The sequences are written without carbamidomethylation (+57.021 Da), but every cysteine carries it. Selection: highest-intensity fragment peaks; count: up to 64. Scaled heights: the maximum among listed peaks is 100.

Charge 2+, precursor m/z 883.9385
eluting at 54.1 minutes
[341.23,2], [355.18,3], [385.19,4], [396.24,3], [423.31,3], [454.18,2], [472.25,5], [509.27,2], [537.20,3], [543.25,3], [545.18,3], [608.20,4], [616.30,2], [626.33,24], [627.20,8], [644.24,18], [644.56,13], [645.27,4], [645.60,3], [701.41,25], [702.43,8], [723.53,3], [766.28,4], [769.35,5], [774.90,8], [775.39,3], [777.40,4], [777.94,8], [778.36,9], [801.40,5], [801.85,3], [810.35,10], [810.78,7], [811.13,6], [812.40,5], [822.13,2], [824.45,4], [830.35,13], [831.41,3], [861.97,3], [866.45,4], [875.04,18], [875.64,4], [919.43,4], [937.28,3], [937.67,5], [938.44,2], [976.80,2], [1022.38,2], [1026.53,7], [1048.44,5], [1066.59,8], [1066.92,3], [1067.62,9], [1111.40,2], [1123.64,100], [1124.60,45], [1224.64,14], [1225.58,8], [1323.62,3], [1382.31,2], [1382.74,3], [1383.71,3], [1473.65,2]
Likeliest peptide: LVGDSATPPVEPEKGAAE
Chance of being right: 99%
Molecular formula: C76H123N19O29 | Theoretical neutral mass: 1765.8734 Da | Error: -6.2 ppm | Bond coverage: 9 of 17 | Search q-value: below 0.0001 | Taxon: Prymnesium parvum | Precursor neutral mass: 1765.862 Da
Identified fragments:
[341.23,2] "unknown", [355.18,3] "unknown", [385.19,4] "b4", [396.24,3] "unknown", [423.31,3] "unknown", [454.18,2] "b5-18", [472.25,5] "b5", [509.27,2] "unknown", [537.20,3] "unknown", [543.25,3] "b6", [545.18,3] "unknown", [608.20,4] "unknown", [616.30,2] "a7", [626.33,24] "b7-18", [627.20,8] "b7-18+i", [644.24,18] "b7", [644.56,13] "unknown", [645.27,4] "unknown", [645.60,3] "unknown", [701.41,25] "y7", [702.43,8] "y7+i", [723.53,3] "b8-18", [766.28,4] "unknown", [769.35,5] "unknown", [774.90,8] "b16^2", [775.39,3] "unknown", [777.40,4] "unknown", [777.94,8] "unknown", [778.36,9] "y16^2", [801.40,5] "unknown", [801.85,3] "unknown", [810.35,10] "unknown", [810.78,7] "unknown", [811.13,6] "unknown", [812.40,5] "y8-18", [822.13,2] "unknown", [824.45,4] "unknown", [830.35,13] "y8", [831.41,3] "y8+i", [861.97,3] "unknown", [866.45,4] "unknown", [875.04,18] "precursor-18^2", [875.64,4] "unknown", [919.43,4] "b10-18", [937.28,3] "unknown", [937.67,5] "b10", [938.44,2] "unknown", [976.80,2] "unknown", [1022.38,2] "unknown", [1026.53,7] "y10", [1048.44,5] "unknown", [1066.59,8] "b11", [1066.92,3] "unknown", [1067.62,9] "unknown", [1111.40,2] "unknown", [1123.64,100] "y11", [1124.60,45] "y11+i", [1224.64,14] "y12", [1225.58,8] "y12+i", [1323.62,3] "unknown", [1382.31,2] "unknown", [1382.74,3] "y14", [1383.71,3] "unknown", [1473.65,2] "unknown"

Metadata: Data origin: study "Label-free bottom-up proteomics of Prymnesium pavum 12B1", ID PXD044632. The sample comes from Prymnesium parvum. Recorded for this sample: strain: 12B1; material: lyophilized cell pellet; extract: tryptic peptides (urea/SDS lysate). Cleavage enzyme: trypsin. Recorded with CID fragmentation (instrument: Orbitrap Fusion). Fragment tolerance: 0.5 m/z.